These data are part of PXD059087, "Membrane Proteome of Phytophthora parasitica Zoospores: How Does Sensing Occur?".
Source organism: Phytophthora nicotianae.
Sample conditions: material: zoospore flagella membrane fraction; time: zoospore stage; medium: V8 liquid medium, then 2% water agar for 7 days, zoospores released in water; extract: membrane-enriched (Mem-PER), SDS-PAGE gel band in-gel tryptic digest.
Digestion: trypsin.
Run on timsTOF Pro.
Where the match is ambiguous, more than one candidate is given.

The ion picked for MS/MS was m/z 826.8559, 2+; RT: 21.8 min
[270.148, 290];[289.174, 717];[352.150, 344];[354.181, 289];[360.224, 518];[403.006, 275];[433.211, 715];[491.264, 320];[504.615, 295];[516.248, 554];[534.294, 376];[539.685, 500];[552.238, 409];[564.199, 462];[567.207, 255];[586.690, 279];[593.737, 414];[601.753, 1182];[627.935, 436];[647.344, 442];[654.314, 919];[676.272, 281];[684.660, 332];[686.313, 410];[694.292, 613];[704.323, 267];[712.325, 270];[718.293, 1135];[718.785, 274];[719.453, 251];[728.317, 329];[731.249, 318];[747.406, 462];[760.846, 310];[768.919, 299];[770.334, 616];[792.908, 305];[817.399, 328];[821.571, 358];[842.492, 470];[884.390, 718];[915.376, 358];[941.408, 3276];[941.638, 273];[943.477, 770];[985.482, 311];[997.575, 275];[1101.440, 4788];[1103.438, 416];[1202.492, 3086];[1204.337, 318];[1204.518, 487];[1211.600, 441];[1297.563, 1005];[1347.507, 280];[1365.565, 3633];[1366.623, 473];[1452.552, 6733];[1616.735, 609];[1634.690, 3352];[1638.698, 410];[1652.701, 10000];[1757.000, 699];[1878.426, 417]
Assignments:
m/z 360.224: y4
m/z 491.264: y5 +M
m/z 884.390: y8 +N[Deamidated]DY
m/z 941.408: y9 +G
m/z 1101.440: y10 +C[Carbamidomethyl]
m/z 1202.492: y11 +T
m/z 601.753: y11^2
m/z 1365.565: y12 +Y
m/z 1452.552: y13 +S
m/z 718.293: y13-17^2
m/z 270.148: b3-18
m/z 433.211: b4-18
m/z 694.292: b6-18
m/z 1347.507: b12-17
m/z 1652.701: precursor
m/z 352.150: internal SYT
Leading candidate: SISYTC[Carbamidomethyl]GN[Deamidated]DYMAAAK - moderate, 65%